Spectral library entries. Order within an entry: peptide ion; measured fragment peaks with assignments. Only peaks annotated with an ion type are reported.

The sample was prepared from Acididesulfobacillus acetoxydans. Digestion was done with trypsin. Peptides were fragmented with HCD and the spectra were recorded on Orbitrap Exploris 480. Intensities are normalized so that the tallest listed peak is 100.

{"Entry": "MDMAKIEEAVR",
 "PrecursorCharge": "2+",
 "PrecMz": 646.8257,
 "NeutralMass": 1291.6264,
 "x": [716.396, 603.315, 104.053, 844.491, 247.076, 915.530, 175.120, 523.789, 378.118, 581.303, 1161.586],
 "I": [100, 62, 57, 49, 43, 37, 34, 30, 28, 21, 15],
 "annotation": ["y6", "y5", "imm M", "y7", "b2", "y8", "y1", "y9++", "b3", "y10++", "y10"]}
Est. probability: 99%

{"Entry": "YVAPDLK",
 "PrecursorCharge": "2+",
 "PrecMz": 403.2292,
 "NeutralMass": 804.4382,
 "x": [136.076, 543.317, 235.146, 129.103, 260.198, 472.279, 147.114, 642.385, 263.141, 284.125, 130.087, 213.089, 397.211, 525.304, 375.226, 326.172, 169.098, 242.189],
 "I": [100, 68, 65, 45, 34, 30, 21, 20, 17, 15, 12, 10, 8, 8, 6, 5, 3, 3],
 "annotation": ["imm Y", "y5", "a2", "y1-H2O", "y2", "y4", "y1", "y6", "b2", "internal-APD", "y1-NH3", "internal-PD", "internal-APDL", "y5-H2O", "y3", "internal-PDL", "internal-AP", "y2-H2O"]}
Est. probability: 99%

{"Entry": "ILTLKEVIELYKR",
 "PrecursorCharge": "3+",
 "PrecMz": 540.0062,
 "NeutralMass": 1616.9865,
 "x": [199.182, 696.420, 589.356, 708.408, 752.963, 1049.608, 821.492, 920.555, 579.364, 466.278, 175.120, 187.145, 227.177, 797.514, 502.310, 645.896, 464.616, 1177.717, 472.279, 215.141, 345.703, 687.418, 303.216, 580.845],
 "I": [100, 97, 84, 76, 61, 59, 51, 44, 42, 42, 33, 31, 29, 28, 26, 26, 21, 20, 18, 18, 12, 11, 10, 9],
 "annotation": ["a2", "y11++", "y9++", "y5", "y12++", "y8", "y6", "y7", "y4", "y3", "y1", "internal-LT-CO", "b2", "b7", "y12+++", "y10++", "y11+++", "y9", "internal-TLKE", "internal-LT", "y5-H2O++", "y11-H2O++", "y2", "y9-NH3++"]}
Est. probability: 99%